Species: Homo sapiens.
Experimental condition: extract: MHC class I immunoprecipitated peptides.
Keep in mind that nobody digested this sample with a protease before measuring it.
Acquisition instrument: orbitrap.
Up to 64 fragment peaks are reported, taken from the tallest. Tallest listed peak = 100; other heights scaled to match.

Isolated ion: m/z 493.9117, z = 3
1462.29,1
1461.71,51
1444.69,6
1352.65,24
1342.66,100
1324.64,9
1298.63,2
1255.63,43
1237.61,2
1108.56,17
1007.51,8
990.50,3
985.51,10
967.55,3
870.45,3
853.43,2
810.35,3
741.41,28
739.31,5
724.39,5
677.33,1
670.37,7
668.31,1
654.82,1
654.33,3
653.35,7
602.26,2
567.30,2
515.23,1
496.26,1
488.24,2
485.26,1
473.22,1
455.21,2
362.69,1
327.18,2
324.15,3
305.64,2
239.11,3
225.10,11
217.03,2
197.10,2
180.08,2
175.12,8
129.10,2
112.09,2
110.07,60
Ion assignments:
y(1) +R 175.12
y(5) 670.37
y(6) +A 741.41
y(7) +E 870.45
y(8) +H 1007.51
y(9) +T 1108.56
y(10) +F 1255.63
y(11) +S 1342.66
b(2) +HS 225.10
b(4) +FT 473.22
b(5)++ +H 305.64
b(6) +E 739.31
b(7) +A 810.35
y(5)-NH3 653.35
y(5)-NH3++ 327.18
y(6)-NH3 724.39
y(6)-NH3++ 362.69
y(7)-NH3 853.43
y(10)-H2O 1237.61
b(4)-H2O 455.21
a(2) 197.10
int. TH 239.11
int. FTHE 515.23
Imm-H 110.07
Imm-R-NH3 112.09
Proposed sequence: HSFTHEAPNQRR
Confidence: 99%
Other contenders: none
Modified residues: none | Calculated monoisotopic mass: 1478.7127 Da | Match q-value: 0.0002 | From protein: tRNA (34-2'-O)-methyltransferase regulator WDR6 (WDR6, Q9NNW5) | Protein positions: 917-928 | Organism: Homo sapiens | Observed mass: 1478.713 Da | Order taken from the database: P8-R11